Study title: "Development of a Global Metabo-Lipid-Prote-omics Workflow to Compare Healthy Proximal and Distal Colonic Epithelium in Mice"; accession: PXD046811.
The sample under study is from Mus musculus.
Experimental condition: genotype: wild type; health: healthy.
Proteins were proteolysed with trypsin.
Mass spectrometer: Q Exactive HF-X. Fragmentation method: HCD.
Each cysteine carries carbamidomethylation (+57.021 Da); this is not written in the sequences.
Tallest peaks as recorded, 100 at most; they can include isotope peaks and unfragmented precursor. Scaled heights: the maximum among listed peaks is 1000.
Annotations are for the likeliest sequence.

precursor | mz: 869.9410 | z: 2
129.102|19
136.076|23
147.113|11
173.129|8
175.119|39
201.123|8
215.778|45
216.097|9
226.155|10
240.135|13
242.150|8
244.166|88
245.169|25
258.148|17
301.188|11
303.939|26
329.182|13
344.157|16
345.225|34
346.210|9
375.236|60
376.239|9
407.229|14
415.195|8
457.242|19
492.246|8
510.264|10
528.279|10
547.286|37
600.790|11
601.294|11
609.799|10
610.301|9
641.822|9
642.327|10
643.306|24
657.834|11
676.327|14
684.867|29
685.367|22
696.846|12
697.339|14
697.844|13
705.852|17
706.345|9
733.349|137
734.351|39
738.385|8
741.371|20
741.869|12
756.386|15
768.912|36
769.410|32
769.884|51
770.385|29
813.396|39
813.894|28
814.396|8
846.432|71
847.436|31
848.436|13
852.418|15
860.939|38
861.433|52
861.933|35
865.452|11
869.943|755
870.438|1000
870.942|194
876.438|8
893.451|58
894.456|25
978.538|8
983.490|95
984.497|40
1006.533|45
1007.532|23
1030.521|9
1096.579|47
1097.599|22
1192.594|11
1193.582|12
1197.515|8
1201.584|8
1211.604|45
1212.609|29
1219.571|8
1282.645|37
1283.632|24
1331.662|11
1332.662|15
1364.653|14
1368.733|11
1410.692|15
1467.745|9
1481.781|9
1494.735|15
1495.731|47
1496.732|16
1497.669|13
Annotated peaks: 173.13 (a2); 175.12 (y1); 201.12 (b2); 216.10 (int. SGA); 240.14 (b3-H2O); 258.15 (b3); 301.19 (a4); 329.18 (b4); 344.16 (int. SGAQ); 375.24 (y3); 376.24 (y3 isotope); 457.24 (b5); 492.25 (y9++); 510.26 (b6-H2O); 528.28 (b6); 547.29 (y5); 641.82 (y12++); 642.33 (y12++ isotope); 643.31 (b7); 676.33 (y6); 696.85 (y13-H2O++); 697.34 (y13-NH3++); 697.84 (y13-NH3++ isotope); 705.85 (y13++); 733.35 (y7); 734.35 (y7 isotope); 738.39 (b8-H2O); 741.37 (y14++); 741.87 (y14++ isotope); 756.39 (b8); 769.88 (y15++); 770.39 (y15++ isotope); 813.40 (y16++); 813.89 (y16++ isotope); 814.40 (y16++ 2nd isotope); 846.43 (y8); 847.44 (y8 isotope); 848.44 (y8 2nd isotope); 860.94 (precursor-H2O++); 861.43 (precursor-NH3++); 861.93 (precursor-NH3++ isotope); 865.45 (a9); 869.94 (precursor++); 870.44 (precursor++ isotope); 870.94 (precursor++ 2nd isotope); 893.45 (b9); 894.46 (b9 isotope); 978.54 (a10); 983.49 (y9); 984.50 (y9 isotope); 1006.53 (b10); 1007.53 (b10 isotope); 1096.58 (y10); 1192.59 (b12); 1193.58 (y11-H2O); 1211.60 (y11); 1212.61 (y11 isotope); 1282.65 (y12); 1364.65 (b14); 1410.69 (y13)
Sequences that fit: {"LSGAQADLHIGEGDSIR": 0.99}
Modified residues: none
Calculated mass: 1737.8646 Da
Mass error: +1.7 ppm
Intensity explained: 82%
Backbone bonds with an ion: 14 of 16
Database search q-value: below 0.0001
From protein: Persulfide dioxygenase ETHE1, mitochondrial (Ethe1, Q9DCM0)
Residues: 105-121
Organism: Mus musculus
Stretches of unproven order: G13-D14, S15-I16